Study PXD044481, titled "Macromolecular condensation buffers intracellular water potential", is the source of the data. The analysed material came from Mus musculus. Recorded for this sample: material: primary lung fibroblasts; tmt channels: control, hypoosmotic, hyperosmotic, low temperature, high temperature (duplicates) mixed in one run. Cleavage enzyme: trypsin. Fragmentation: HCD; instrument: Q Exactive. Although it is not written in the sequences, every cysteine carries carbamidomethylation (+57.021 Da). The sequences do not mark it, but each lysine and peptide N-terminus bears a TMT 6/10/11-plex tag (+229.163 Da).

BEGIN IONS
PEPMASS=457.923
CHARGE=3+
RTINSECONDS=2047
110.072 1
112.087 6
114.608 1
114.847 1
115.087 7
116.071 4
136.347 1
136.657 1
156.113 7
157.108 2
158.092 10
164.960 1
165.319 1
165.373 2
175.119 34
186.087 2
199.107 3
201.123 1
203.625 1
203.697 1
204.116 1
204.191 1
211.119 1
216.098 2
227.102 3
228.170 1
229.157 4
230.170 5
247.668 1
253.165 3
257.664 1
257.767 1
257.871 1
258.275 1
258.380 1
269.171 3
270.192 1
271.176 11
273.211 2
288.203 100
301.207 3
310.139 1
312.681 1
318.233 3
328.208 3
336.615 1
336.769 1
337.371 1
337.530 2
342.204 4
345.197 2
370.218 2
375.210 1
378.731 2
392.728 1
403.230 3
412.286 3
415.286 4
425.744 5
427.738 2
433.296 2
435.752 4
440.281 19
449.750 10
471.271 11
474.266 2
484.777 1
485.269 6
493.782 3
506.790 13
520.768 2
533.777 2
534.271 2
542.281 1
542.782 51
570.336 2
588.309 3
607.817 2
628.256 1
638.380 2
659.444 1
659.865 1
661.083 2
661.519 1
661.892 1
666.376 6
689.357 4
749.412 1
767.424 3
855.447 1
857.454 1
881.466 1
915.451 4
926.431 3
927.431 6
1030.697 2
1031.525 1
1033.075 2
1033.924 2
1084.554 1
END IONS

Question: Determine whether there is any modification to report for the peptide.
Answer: No, nothing to report.

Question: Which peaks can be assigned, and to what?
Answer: 112.087 imm. R-NH3, 157.108 y1-H2O, 158.092 y1-NH3, 175.119 y1, 186.087 internal NA, 199.107 internal PE-CO, 216.098 internal TN, 227.102 internal PE, 229.157 b2^2, 230.170 whole tag, 269.171 b3-NH3^2, 270.192 y2-H2O, 271.176 y2-NH3, 273.211 a1, 288.203 y2, 301.207 b1, 342.204 b4^2, 392.728 b5^2, 403.230 y3, 440.281 b2-NH3, 449.750 b6^2, 474.266 y4, 485.269 b7^2, 533.777 b8-H2O^2, 534.271 b8-NH3^2, 542.782 b8^2, 588.309 y5, 628.256 internal PETNAD, 666.376 b4-NH3, 689.357 y6, 767.424 b5-NH3, 881.466 b6-NH3, 915.451 y8, 1084.554 b8

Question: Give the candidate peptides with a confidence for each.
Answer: ARPETNADLR (almost certain, 99%)